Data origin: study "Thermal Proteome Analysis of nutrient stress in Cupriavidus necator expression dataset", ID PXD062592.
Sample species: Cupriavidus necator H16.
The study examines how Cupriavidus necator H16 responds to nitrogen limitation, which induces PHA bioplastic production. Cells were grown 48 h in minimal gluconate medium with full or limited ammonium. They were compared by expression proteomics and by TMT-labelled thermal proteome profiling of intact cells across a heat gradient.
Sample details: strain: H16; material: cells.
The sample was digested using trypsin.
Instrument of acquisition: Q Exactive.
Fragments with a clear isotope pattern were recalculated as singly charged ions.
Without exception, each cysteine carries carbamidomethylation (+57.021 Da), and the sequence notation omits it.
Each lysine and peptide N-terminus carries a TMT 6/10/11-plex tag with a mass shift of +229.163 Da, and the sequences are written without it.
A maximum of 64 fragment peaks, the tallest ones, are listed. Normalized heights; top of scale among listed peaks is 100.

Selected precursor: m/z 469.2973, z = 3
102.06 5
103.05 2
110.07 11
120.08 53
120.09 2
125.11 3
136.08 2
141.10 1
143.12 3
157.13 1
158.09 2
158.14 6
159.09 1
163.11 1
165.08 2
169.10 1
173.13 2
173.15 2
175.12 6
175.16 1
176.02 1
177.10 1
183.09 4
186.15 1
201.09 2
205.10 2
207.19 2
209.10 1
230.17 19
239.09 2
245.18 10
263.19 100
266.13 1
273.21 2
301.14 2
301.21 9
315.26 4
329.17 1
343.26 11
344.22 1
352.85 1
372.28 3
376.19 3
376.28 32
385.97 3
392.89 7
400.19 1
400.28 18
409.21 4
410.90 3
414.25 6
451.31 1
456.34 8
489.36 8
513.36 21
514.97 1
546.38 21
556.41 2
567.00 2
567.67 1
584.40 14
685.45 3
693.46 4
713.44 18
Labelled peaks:
* 376.28 = y1 +K
* 489.36 = y2 +L
* 245.18 = y2++
* 546.38 = y3 +G
* 693.46 = y4 +F
* 301.21 = b1 +A
* 400.28 = b2 +V
* 513.36 = b3 +L
* 584.40 = b4 +A
* 713.44 = b5 +E
* 273.21 = a1
* 372.28 = a2
* 556.41 = a4
* 685.45 = a5
* 177.10 = FG-CO internal
* 201.09 = AE internal
* 205.10 = FG internal
* 102.06 = immonium E
* 120.08 = immonium F
* 230.17 = cleaved tag
Possible peptides: {"AVLAEFGLK": 0.99}
PTMs: only the fixed ones
Molecular formula: C61[13C]8H114N12[15N]2O16
Precursor mass error: -3.2 ppm
Backbone bonds with an ion: 8 of 8
Source protein: Glutamate--tRNA ligase (gltX, Q0K926)
Residues: 417-425
Organism: Cupriavidus necator
Order not fixed by the main ion series: none